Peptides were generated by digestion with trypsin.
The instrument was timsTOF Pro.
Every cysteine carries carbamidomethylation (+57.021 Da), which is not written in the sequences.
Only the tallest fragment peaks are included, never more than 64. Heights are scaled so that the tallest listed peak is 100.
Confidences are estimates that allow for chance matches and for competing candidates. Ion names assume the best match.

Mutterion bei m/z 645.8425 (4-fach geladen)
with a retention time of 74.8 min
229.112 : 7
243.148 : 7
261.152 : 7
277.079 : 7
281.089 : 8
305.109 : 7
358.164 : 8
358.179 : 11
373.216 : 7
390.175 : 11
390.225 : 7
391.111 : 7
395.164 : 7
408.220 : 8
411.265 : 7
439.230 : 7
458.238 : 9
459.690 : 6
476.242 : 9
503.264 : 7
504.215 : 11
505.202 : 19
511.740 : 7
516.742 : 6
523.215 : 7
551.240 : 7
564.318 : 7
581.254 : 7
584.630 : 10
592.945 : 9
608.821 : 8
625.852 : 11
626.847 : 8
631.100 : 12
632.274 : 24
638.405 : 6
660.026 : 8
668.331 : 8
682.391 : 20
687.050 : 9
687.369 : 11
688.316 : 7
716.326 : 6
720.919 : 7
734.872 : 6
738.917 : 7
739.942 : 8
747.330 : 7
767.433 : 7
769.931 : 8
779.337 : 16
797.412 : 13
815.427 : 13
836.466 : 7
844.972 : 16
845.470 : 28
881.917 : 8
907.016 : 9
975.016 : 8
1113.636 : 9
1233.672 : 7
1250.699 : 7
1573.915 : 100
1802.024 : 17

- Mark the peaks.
  408.220 y7(2+); 458.238 y4-H2O; 476.242 y4; 503.264 internal NLQF; 504.215 b4; 625.852 y11(2+); 632.274 b5; 682.391 y12(2+); 738.917 y13(2+); 779.337 b6; 797.412 y7-H2O; 815.427 y7; 836.466 y15-NH3(2+); 844.972 y15(2+); 845.470 y15(2+) 13C; 1113.636 y10; 1233.672 y11-NH3; 1250.699 y11; 1573.915 y14; 1802.024 y16

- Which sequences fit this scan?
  {"M(+15.99)ENLQFIDPLLHGIKPIENNTK": "99%"}

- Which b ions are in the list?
  b4, b5 and b6.

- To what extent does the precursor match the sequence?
  The calculated value is m/z 645.8427, and the resulting error is -0.3 ppm.

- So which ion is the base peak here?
  You are looking at y14 at m/z 1573.915, which corresponds to the last 14 residues (PLLHGIKPIENNTK), charge 1+.